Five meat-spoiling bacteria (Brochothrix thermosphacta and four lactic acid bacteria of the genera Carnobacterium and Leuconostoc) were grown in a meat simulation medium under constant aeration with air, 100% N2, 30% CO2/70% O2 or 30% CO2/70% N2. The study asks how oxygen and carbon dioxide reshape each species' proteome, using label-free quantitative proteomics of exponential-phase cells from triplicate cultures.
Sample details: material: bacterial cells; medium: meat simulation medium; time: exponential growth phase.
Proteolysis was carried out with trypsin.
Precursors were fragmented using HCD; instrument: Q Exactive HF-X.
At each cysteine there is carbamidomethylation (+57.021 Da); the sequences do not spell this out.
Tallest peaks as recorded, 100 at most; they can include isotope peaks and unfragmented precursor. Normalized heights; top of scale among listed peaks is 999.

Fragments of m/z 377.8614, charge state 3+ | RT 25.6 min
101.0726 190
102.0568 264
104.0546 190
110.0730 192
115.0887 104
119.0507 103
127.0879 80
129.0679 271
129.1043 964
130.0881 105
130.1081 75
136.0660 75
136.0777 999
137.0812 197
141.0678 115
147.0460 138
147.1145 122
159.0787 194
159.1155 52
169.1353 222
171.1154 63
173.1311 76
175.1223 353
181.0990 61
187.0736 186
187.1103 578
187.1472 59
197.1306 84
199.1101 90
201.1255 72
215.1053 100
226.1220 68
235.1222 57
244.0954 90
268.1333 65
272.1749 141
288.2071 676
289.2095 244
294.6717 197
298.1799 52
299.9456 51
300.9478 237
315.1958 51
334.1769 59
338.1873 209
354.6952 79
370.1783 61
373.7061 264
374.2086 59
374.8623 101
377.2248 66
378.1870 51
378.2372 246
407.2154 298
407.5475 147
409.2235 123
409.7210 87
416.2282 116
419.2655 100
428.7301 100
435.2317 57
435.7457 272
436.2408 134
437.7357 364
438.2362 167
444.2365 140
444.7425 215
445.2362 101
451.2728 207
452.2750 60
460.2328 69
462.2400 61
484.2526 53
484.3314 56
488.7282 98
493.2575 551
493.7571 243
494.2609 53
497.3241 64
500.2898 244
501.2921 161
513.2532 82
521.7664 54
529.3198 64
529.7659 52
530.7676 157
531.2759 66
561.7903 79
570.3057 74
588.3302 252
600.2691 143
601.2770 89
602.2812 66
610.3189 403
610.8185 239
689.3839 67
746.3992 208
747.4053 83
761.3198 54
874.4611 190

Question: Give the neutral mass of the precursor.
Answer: First m/z − 1.00728, then × 3: 1130.562 Da.

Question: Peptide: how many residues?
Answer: 11 amino acid residues.

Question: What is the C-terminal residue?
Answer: R, that is, arginine.

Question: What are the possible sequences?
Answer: AGEGAGTHIYR
Reliability: near certain
Also possible: n/a

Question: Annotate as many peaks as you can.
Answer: y1 (175.1223), y2 (338.1873), y3 (451.2728), y4 (588.3302), y4^2+ (294.6717), y5 (689.3839), y6 (746.3992), y6^2+ (373.7061), y7^2+ (409.2235), y8 (874.4611), y8^2+ (437.7357), y10^2+ (530.7676), b2 (129.0679), y8-18^2+ (428.7301), y9-18^2+ (493.2575), y10-18^2+ (521.7664), a2 (101.0726), int(GEG) (244.0954), immonium E (102.0568), immonium H (110.0730), immonium Y (136.0777), immonium Y M+1 (137.0812), y6^2+ M+1 (374.2086), y7^2+ M+1 (409.7210), y8^2+ M+1 (438.2362), y3 M+1 (452.2750), y9-18^2+ M+1 (493.7571), y9-18^2+ M+2 (494.2609), y6 M+1 (747.4053)

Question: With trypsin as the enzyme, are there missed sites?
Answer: No, none.